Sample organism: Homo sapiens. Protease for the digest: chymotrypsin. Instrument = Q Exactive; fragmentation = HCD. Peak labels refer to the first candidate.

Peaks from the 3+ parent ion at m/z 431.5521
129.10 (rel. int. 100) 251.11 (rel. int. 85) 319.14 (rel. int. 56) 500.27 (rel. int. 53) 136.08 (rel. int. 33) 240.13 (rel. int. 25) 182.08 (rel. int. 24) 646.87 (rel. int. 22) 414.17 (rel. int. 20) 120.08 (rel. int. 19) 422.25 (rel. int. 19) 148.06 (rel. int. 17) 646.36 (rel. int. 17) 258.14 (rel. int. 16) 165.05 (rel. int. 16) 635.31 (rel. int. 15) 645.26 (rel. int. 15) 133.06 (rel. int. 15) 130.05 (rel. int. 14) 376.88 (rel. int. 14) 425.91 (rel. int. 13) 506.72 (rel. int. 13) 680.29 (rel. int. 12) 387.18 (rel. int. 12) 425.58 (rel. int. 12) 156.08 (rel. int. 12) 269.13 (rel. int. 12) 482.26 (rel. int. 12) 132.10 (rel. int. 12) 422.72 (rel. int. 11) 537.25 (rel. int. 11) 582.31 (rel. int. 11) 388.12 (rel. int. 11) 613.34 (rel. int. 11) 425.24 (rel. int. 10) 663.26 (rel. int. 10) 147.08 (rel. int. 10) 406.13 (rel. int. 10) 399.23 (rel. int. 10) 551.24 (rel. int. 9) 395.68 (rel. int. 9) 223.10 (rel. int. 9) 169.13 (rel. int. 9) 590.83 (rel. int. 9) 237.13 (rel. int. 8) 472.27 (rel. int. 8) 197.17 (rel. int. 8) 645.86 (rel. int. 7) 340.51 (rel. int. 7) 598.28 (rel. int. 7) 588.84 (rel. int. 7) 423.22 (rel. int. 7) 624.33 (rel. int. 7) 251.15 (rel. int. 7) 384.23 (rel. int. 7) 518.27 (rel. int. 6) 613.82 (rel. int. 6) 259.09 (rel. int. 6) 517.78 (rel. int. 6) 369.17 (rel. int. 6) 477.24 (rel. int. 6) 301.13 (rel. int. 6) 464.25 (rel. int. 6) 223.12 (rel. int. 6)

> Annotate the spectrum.
148.06 y1
551.24 y4
680.29 y5
518.27 y8++
258.14 b2
387.18 b3
500.27 b4
613.34 b5
130.05 y1-H2O
259.09 y2-NH3
406.13 y3-NH3
663.26 y5-NH3
240.13 b2-H2O
369.17 b3-H2O
482.26 b4-H2O
472.27 a4

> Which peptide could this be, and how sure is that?
KEELIEKM(ox)QE
How sure: 99%

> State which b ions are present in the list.
b2, b3, b4 and b5.